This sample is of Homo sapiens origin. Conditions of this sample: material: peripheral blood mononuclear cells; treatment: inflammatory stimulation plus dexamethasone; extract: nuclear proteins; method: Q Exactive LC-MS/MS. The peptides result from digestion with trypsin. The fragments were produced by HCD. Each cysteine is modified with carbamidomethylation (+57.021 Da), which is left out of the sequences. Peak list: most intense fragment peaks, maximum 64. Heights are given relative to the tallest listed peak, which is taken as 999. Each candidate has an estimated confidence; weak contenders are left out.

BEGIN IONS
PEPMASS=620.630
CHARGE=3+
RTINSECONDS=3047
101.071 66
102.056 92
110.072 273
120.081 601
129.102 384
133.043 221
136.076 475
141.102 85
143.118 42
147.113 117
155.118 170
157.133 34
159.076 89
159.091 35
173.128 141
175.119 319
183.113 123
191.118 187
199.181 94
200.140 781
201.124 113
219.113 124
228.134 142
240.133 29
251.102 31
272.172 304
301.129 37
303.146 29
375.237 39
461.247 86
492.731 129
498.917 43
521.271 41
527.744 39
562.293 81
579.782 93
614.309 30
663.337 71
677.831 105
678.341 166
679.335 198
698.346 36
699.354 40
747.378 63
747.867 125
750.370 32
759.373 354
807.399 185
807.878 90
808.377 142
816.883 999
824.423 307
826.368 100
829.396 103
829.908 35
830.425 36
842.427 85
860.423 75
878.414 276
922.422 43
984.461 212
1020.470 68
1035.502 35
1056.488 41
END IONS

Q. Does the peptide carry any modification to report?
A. None to report.

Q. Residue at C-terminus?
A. Arginine [R].

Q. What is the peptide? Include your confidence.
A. NIDYYRLDGSTTAQSR, 0.90

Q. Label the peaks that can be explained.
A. 816.883 is y14^2, 200.140 is a2, 136.076 is immonium Y, 759.373 is y13^2, 175.119 is y1, 807.399 is y8, 228.134 is b2, 808.377 is b6-NH3, 677.831 is y12^2, 807.878 is y14-H2O^2, 461.247 is y4, 562.293 is y5, 663.337 is y6, 101.071 is immonium Q, 922.422 is y9, 1035.502 is y10, 750.370 is y7

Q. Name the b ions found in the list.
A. b2.

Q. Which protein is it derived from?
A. Transcriptional regulator ATRX (ATRX, P46100), residues 2080 to 2095.

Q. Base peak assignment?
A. Assignment for m/z 816.883: y14^2, i.e. the last 14 residues (DYYRLDGSTTAQSR), charge 2+.

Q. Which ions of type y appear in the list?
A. y1, y4, y5, y6, y7, y8, y9, y10, y12, y13 and y14.